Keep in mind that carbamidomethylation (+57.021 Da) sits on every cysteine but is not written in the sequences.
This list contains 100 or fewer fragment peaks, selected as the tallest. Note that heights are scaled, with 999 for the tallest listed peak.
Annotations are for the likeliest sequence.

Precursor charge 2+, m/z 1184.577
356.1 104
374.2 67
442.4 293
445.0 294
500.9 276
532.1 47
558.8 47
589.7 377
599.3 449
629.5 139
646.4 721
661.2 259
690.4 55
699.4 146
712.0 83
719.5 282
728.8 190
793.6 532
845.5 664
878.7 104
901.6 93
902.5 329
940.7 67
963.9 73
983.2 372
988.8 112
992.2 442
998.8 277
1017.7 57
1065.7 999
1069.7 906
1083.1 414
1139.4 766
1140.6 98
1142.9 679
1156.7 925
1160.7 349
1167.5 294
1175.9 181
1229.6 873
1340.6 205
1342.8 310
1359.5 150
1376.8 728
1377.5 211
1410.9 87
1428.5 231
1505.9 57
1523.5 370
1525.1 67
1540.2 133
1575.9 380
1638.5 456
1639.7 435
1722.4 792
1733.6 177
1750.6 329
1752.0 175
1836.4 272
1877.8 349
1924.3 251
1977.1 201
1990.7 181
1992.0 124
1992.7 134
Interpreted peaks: y3 +VQK = 374.2; y5 +SA = 532.1; y6 +N = 646.4; y7 +F = 793.6; y8 +F = 940.7; y10 +DS = 1142.9; y11 +S = 1229.6; y12 +F = 1376.8; y13 +F = 1523.5; y14 +D = 1638.5; y15 +L = 1752.0; y18^2+ +SGS = 992.2; y19^2+ +F = 1065.7; b8 = 845.5; b10 +FF = 1139.4; b13 +SDS = 1428.5; b14 +F = 1575.9; y13-H2O = 1505.9; b6-H2O = 599.3; b13-H2O = 1410.9; b18-H2O = 1977.1; precursor-H2O^2+ = 1175.9; b10 13C = 1140.6; y14 13C = 1639.7
Proposed peptide: [+26.0157]-VIFSGSLDFFSDSFFNSAVQK
Confidence in the match: probable, 85%
Modifications: an acetaldehyde adduct on the N-terminus
Monoisotopic mass: 2367.1423 Da
Matched intensity: 48%
From protein: Dolichyl-diphosphooligosaccharide--protein glycosyltransferase 48 kDa subunit (DDOST, P39656)
Location: 255-275
Protein's organism: Homo sapiens

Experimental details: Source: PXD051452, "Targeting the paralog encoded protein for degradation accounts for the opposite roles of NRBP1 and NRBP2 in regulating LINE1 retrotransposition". This one is from Homo sapiens. Sample details: strain: MCF-7; material: cells; extract: immunoprecipitate, in-gel trypsin digest. The peptides result from digestion with trypsin. Fragment masses are of low resolution, good to about 0.5 m/z.